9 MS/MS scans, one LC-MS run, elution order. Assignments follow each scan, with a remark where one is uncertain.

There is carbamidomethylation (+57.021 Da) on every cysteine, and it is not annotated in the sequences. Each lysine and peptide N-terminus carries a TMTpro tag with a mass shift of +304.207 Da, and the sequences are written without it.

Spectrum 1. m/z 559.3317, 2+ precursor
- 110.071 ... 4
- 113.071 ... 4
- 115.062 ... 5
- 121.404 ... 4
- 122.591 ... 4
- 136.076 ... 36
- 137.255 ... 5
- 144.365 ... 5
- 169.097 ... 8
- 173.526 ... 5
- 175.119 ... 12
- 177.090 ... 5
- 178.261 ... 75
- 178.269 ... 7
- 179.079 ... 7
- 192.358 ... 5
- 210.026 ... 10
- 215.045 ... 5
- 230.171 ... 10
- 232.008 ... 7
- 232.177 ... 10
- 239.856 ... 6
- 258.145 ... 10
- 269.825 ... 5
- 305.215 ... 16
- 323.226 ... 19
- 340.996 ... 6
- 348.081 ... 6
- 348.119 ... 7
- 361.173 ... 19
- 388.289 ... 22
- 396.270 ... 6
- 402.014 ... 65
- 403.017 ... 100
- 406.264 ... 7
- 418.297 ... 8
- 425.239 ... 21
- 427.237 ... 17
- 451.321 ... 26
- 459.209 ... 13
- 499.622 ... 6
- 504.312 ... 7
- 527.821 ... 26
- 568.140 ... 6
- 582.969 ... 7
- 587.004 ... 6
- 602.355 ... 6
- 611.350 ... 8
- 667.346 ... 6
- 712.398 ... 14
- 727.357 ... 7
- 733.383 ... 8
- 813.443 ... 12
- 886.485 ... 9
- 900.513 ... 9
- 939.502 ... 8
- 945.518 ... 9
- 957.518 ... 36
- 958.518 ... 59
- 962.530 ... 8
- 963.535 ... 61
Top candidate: no peptide assigned

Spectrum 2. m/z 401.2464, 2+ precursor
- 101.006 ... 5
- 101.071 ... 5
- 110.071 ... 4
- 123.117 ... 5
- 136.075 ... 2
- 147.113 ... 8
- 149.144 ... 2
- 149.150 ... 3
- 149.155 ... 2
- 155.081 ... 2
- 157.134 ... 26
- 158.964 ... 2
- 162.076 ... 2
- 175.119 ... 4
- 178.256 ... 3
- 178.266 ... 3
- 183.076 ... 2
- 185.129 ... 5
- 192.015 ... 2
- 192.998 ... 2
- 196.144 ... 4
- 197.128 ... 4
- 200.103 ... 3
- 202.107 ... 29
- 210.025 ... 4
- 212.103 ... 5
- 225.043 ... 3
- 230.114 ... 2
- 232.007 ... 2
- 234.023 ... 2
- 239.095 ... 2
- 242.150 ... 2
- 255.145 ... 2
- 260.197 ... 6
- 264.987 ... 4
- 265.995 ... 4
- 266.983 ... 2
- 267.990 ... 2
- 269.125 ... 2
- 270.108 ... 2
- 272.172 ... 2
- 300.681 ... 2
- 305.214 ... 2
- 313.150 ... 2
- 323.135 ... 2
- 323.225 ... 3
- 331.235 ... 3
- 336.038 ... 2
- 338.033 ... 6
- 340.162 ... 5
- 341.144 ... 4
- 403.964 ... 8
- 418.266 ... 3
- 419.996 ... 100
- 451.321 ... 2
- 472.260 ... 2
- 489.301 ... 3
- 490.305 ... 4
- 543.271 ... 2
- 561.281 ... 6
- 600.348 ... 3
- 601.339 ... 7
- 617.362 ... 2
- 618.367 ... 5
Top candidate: no peptide assigned

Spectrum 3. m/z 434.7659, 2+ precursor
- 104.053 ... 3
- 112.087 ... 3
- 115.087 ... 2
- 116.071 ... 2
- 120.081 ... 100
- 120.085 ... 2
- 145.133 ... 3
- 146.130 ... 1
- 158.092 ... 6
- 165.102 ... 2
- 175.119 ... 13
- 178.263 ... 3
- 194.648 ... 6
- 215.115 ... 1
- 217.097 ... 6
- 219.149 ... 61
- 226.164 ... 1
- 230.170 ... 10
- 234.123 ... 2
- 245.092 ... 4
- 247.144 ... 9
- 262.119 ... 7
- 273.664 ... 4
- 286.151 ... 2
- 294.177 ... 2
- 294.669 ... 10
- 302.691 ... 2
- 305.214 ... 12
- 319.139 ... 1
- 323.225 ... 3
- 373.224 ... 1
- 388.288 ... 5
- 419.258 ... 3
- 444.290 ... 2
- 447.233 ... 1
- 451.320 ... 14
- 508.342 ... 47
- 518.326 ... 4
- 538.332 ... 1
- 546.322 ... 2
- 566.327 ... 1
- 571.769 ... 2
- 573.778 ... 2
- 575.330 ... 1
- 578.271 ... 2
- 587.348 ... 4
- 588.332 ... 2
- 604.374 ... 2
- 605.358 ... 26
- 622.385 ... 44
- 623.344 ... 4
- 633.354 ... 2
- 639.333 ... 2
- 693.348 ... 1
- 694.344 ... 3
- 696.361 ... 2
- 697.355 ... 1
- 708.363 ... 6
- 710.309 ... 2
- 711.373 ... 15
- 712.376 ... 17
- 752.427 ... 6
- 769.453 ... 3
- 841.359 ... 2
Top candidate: no peptide assigned

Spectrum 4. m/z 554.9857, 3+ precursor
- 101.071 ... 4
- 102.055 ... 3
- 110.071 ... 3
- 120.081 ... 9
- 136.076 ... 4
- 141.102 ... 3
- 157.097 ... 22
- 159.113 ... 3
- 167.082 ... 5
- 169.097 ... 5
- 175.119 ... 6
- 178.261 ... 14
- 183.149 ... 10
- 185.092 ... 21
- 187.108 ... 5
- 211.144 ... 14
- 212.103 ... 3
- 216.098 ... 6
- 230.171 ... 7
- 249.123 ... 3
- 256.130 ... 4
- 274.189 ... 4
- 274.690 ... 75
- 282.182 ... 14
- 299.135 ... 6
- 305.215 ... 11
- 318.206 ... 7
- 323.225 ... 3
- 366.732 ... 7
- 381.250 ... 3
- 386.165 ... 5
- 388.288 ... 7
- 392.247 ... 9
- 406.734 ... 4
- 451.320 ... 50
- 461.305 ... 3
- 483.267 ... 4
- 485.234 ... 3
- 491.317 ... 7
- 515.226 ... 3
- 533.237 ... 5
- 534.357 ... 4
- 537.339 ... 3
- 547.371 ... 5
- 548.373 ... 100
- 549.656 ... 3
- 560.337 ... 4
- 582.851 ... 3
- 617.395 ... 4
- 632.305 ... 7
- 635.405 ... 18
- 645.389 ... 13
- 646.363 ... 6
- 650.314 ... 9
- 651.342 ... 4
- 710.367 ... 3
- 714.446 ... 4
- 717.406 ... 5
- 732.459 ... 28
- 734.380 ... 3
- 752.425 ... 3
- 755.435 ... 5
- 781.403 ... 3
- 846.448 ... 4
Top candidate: no peptide assigned

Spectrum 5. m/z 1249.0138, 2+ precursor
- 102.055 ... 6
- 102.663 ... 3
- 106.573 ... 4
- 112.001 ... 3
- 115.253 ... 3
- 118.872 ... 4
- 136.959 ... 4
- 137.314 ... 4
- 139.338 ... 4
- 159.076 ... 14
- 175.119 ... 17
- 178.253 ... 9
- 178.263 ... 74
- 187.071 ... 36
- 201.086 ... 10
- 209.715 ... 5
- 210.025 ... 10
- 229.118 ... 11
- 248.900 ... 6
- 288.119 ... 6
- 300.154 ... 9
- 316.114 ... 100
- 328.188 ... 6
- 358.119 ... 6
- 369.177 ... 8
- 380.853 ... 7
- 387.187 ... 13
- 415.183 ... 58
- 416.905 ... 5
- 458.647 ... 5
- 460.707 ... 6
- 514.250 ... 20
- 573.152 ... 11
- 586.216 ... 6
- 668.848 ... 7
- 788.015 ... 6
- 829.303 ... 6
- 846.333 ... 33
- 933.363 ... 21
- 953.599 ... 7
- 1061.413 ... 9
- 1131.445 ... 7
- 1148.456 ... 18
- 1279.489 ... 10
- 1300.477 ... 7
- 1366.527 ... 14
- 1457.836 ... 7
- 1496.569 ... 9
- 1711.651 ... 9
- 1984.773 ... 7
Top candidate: not identified

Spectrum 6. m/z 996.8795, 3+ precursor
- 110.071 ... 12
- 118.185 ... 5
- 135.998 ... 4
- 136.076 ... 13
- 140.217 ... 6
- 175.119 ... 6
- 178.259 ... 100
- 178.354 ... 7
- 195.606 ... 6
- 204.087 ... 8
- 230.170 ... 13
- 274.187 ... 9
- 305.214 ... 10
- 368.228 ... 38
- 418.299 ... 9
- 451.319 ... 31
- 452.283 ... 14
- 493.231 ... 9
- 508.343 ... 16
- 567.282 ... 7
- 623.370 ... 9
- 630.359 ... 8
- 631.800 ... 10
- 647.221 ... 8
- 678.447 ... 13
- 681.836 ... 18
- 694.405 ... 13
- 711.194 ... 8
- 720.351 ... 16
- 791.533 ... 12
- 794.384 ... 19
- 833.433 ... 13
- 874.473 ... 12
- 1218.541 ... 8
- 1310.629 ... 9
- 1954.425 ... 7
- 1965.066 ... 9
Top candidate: none found

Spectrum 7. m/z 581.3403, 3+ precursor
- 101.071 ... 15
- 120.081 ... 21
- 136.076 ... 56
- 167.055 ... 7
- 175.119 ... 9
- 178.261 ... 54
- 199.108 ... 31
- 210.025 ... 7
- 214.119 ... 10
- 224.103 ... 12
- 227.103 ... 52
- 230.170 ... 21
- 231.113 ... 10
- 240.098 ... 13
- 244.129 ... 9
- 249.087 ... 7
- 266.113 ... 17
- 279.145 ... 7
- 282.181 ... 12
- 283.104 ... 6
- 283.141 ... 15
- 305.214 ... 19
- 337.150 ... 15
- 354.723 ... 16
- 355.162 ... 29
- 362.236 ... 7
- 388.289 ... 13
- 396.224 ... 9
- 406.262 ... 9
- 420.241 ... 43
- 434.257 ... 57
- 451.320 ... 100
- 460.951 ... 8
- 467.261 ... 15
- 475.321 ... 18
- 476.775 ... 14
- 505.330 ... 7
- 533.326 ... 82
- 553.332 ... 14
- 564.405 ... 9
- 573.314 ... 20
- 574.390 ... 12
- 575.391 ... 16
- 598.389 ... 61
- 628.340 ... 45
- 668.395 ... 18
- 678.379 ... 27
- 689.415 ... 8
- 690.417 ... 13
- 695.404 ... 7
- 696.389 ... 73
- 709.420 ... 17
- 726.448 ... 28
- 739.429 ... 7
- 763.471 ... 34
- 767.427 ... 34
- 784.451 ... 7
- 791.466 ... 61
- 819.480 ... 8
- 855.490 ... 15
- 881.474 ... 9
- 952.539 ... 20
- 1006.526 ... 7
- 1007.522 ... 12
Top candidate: DLGSIICDIK
Match probability: 0.35
What each peak is: cleaved tag = 305.214, b1 = 420.241, y1 = 451.320, y5++ = 476.775, a2 = 505.330, b2 = 533.326, y2 = 564.405, y5 = 952.539
Probably mixed in: EFPIPEQFK (3+, m/z 581.67): y2 = 598.389, b3 = 678.379, y3 = 726.448, b4 = 791.466, y4 = 855.490

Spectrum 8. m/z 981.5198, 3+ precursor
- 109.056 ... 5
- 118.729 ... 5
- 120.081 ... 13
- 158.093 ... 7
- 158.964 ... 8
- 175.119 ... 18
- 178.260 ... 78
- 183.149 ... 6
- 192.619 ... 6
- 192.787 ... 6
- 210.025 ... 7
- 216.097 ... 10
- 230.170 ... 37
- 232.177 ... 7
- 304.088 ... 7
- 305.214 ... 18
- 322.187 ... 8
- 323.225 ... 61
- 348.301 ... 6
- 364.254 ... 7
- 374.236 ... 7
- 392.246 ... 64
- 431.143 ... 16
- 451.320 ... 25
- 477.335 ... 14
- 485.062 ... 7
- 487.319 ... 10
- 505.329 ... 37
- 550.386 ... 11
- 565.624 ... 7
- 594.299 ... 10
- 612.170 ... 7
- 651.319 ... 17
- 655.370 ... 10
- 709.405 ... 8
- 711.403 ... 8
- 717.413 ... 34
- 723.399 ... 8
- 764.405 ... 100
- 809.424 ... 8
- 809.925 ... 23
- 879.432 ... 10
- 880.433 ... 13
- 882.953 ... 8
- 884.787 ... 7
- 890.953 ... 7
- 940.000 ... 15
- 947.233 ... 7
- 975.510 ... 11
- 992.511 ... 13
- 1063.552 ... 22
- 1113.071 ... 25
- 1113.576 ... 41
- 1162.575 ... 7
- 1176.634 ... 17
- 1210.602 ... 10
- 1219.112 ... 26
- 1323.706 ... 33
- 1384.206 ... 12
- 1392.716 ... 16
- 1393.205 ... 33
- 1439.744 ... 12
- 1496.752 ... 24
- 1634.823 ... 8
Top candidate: not identified

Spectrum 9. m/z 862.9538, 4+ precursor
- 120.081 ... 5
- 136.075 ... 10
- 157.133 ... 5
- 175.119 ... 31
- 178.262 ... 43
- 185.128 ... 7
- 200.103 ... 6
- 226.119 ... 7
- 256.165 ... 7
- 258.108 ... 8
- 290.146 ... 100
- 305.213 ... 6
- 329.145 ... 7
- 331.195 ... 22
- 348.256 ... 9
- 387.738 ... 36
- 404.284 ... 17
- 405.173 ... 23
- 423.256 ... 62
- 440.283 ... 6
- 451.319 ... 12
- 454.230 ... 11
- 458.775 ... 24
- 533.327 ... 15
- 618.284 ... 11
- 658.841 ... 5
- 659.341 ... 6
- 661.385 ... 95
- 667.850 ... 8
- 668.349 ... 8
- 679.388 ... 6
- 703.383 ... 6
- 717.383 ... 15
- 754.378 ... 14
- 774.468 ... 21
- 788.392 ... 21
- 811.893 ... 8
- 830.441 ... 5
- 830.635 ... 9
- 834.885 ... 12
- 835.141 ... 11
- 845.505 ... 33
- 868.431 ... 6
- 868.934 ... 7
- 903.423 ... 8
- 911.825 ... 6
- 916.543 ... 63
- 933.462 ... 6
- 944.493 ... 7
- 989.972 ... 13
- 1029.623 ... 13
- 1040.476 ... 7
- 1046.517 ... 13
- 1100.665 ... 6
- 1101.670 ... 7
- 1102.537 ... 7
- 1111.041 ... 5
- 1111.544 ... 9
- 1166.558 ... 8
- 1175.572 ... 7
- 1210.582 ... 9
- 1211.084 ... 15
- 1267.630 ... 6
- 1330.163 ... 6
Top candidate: unidentified

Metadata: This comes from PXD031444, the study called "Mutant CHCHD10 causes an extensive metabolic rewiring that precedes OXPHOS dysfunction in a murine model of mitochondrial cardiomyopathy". The sample originates from Mus musculus. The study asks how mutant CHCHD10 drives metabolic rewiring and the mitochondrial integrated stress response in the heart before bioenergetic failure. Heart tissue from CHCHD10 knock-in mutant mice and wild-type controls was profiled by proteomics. Sample details: material: heart. Peptides were produced with trypsin as the protease. Spectra were recorded on Orbitrap Fusion Lumos using HCD fragmentation.